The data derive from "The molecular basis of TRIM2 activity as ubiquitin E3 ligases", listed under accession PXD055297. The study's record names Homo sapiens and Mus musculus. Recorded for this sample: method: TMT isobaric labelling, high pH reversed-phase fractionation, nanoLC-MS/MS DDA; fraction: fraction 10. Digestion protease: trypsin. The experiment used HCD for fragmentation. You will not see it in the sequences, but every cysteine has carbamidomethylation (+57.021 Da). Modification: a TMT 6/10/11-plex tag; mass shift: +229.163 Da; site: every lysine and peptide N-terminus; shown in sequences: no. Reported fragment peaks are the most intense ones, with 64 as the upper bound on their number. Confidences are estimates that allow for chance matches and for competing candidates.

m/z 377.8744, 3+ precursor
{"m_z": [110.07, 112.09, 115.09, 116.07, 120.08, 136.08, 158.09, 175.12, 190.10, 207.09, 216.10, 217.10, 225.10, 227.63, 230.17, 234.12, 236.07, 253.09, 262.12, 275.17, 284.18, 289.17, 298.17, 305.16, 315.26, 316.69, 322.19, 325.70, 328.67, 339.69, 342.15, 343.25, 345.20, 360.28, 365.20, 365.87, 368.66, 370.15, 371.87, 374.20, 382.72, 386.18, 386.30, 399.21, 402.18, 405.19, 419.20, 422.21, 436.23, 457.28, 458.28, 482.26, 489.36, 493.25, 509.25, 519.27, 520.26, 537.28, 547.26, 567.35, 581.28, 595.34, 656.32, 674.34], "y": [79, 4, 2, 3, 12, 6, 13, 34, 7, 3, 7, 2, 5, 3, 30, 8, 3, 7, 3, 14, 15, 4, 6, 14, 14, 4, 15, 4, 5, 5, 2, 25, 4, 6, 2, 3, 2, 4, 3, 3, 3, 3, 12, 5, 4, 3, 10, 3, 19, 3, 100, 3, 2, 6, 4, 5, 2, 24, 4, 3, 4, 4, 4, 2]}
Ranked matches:
  LDHTNFR | 0.99
Modified residues: only the fixed ones
Cleavages seen: 6 of 6
Measured neutral mass: 1130.601 Da
Order taken from the database: none
Peak identities: immonium H = 110.07, immonium R-NH3 = 112.09, immonium F = 120.08, y1-NH3 = 158.09, y1 = 175.12, internal-TN = 216.10, internal-DH-CO = 225.10, whole tag = 230.17, internal-NF-CO = 234.12, internal-DH = 253.09, internal-NF = 262.12, b3-H2O++ = 289.17, b3++ = 298.17, y2-NH3 = 305.16, a1 = 315.26, y2 = 322.19, y5-H2O++ = 328.67, b4-H2O++ = 339.69, b1 = 343.25, p-H2O+++ = 371.87, y6-H2O++ = 386.18, y3-NH3 = 419.20, y3 = 436.23, b2 = 458.28, y4-H2O = 519.27, y4 = 537.28, a3 = 567.35, b3 = 595.34, y5-H2O = 656.32, y5 = 674.34